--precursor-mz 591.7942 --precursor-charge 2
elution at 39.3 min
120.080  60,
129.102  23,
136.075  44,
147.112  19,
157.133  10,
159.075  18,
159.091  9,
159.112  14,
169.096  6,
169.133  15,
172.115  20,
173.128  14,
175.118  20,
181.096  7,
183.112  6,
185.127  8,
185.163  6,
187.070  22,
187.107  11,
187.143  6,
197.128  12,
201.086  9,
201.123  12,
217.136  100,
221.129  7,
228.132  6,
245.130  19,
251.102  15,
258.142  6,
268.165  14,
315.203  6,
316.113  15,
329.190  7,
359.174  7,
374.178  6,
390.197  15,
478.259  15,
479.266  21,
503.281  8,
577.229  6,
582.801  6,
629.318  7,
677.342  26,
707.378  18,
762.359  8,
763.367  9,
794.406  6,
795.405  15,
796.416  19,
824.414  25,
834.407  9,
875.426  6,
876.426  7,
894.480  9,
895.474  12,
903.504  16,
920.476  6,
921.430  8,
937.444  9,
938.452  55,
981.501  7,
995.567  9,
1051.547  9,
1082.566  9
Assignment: MLNFSSLNEK (confidence 0.99)
Mods: none
Calculated monoisotopic mass: 1181.5751 Da
Precursor error: -1.0 ppm
Bond coverage: 7 of 9
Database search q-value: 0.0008
Species: Caenorhabditis elegans
Order not fixed by the main ion series: N8-E9
Fragment assignments: {"217.136": "a(2)", "120.080": "Imm-F", "938.452": "y(8)", "677.342": "y(6)", "824.414": "y(7)", "129.102": "y(1)-H2O", "245.130": "b(2)", "147.112": "y(1)", "390.197": "y(3)", "1051.547": "y(9)", "921.430": "y(8)-NH3", "503.281": "y(4)", "359.174": "b(3)", "258.142": "y(2)-H2O"}

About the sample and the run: The biological material was derived from Caenorhabditis elegans. Conditions of this sample: material: embryos; treatment: heat stress (26 °C); extract: GFP-Trap immunoprecipitation. The digestion used trypsin. Tandem mass spectra were obtained on Orbitrap Exploris 480 by means of HCD fragmentation.